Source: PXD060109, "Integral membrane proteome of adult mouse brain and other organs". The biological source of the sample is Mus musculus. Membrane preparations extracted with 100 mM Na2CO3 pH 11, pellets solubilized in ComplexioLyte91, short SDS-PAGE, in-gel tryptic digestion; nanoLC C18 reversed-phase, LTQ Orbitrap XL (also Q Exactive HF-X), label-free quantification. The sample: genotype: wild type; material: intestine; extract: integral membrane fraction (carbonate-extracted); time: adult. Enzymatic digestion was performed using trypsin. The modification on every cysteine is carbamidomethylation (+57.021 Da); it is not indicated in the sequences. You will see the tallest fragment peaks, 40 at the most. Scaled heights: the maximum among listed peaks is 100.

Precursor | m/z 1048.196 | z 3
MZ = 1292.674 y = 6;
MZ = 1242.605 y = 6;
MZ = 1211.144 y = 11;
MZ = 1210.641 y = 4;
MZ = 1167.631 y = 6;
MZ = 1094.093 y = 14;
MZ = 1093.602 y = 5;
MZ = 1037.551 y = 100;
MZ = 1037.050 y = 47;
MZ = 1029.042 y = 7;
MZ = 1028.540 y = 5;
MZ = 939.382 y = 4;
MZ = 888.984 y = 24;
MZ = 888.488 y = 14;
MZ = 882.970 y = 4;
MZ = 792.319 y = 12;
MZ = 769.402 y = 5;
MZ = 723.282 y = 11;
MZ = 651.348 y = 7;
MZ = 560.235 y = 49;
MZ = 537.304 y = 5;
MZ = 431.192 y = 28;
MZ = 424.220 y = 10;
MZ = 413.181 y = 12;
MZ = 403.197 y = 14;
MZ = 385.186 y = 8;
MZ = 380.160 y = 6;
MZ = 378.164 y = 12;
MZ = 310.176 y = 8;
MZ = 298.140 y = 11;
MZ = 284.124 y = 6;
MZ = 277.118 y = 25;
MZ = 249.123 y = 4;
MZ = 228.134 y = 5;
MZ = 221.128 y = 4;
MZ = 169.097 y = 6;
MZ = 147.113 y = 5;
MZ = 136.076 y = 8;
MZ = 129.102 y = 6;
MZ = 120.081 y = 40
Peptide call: [Gln->pyro-Glu]-QATFEYSFIPAEPMGGRPFGLVINLNYK (90%)
Formula: C148H216N34O40S; Theoretical neutral mass: 3141.5634 Da; Intensity explained: 88%; Backbone bonds with an ion: 12 of 27; Source protein: Translocon-associated protein subunit alpha (Ssr1, Q9CY50); Location: 151-178; Species: Mus musculus
Peak annotations:
- F immonium, 120.081
- y1-H2O, 129.102
- Y immonium, 136.076
- y1, 147.113
- int. PA, 169.097
- int. TF-CO, 221.128
- int. IN, 228.134
- int. TF, 249.123
- int. FE, 277.118
- b3, 284.124
- int. PAE, 298.140
- y2, 310.176
- int. TFE, 378.164
- a4, 403.197
- b4-H2O, 413.181
- y3, 424.220
- b4, 431.192
- y4, 537.304
- b5, 560.235
- y5, 651.348
- b7-H2O, 792.319
- y16++, 888.488
- y16++ iso1, 888.984
- b8-H2O, 939.382
- y19-NH3++, 1028.540
- y19-NH3++ iso1, 1029.042
- y19++, 1037.050
- y19++ iso1, 1037.551
- y20++, 1093.602
- y22++, 1210.641
- y22++ iso1, 1211.144